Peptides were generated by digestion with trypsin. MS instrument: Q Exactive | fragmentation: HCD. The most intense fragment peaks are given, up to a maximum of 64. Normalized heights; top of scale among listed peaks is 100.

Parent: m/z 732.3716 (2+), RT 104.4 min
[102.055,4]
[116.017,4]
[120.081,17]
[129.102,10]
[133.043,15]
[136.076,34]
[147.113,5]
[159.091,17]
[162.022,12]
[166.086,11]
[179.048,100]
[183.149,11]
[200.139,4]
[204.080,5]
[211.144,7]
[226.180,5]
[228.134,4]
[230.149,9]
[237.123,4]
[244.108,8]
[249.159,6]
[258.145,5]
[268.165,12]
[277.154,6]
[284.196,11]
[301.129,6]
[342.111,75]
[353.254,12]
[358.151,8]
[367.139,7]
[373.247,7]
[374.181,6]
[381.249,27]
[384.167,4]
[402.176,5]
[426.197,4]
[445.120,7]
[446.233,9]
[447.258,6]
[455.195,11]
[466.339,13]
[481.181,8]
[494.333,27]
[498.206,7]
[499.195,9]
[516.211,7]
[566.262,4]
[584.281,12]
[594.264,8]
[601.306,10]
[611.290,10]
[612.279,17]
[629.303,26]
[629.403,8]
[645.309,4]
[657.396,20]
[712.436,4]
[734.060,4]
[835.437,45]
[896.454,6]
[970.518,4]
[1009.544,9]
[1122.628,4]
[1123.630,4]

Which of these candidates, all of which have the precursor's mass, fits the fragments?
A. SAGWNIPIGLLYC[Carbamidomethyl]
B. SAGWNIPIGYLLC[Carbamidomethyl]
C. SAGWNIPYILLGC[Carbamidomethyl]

A, namely SAGWNIPIGLLYC[Carbamidomethyl].

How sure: 0.99
Annotation:
ion	m/z
imm. C(cam)	133.043
imm. Y	136.076
imm. W	159.091
y1	179.048
internal IP-CO	183.149
internal NI-CO	200.139
internal IP	211.144
internal NI	228.134
internal GW	244.108
internal LY-CO	249.159
internal PIG	268.165
internal LY	277.154
internal IGL	284.196
internal WN	301.129
y2	342.111
internal GWN	358.151
a4	374.181
internal IPIG	381.249
b4-H2O	384.167
b4	402.176
internal GLLY	447.258
y3	455.195
internal PIGLL	494.333
b5-H2O	498.206
b5-NH3	499.195
a6	601.306
b6-H2O	611.290
b6-NH3	612.279
b6	629.303
internal PIGLLY	657.396
y7	835.437
b9	896.454
b10	1009.544
b11	1122.628
b11 isotope	1123.630